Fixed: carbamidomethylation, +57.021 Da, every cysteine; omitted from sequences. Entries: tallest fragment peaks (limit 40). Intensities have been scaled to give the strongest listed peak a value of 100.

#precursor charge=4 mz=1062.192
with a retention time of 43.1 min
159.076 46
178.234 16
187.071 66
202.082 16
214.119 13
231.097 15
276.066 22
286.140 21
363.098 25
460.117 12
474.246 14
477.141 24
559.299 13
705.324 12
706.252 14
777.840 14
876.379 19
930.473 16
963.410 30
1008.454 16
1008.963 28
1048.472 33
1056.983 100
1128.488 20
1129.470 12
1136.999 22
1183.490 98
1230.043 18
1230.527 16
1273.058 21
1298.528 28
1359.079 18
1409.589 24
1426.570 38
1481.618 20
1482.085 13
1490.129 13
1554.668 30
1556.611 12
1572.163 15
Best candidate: DAVNSCDITEYCTGDSGQCPPNLHKQDGYSCNQNQGR
How sure: good, 90%
Cleavages seen: 15 of 36
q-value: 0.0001
Protein: Disintegrin and metalloproteinase domain-containing protein 23 (Adam23, Q9R1V7)
Residues: 559-595
Species: Mus musculus
Neutral mass: 4244.739 Da
Fragment matches: a2+ (159.076), b2+ (187.071), int(NS) (202.082), int(VN) (214.119), int(TE) (231.097), int(CD) (276.066), b3+ (286.140), int(SCD) (363.098), y4+ (474.246), int(NSCD) (477.141), int(PPNLH) (559.299), y13++ (777.840), y7+ (876.379), y8+ (963.410), y17++ (1008.454), y17++ isotope (1008.963), y18-NH3++ (1048.472), y18++ (1056.983), y19-NH3++ (1128.488), y19++ (1136.999), y10+ (1183.490), y22++ (1273.058), y11+ (1298.528), y24++ (1359.079), y25++ (1409.589), y12+ (1426.570), y13+ (1554.668)

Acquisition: Taxonomy: Mus musculus. The sample: strain: C57; material: sensorimotor cortex homogenate; treatment: alpha-synuclein preformed fibrils; time: 3 months post-injection; extract: phosphopeptide enrichment (PolyMAC). Proteins were subjected to digestion with trypsin. Instrument: Orbitrap Fusion Lumos, HCD.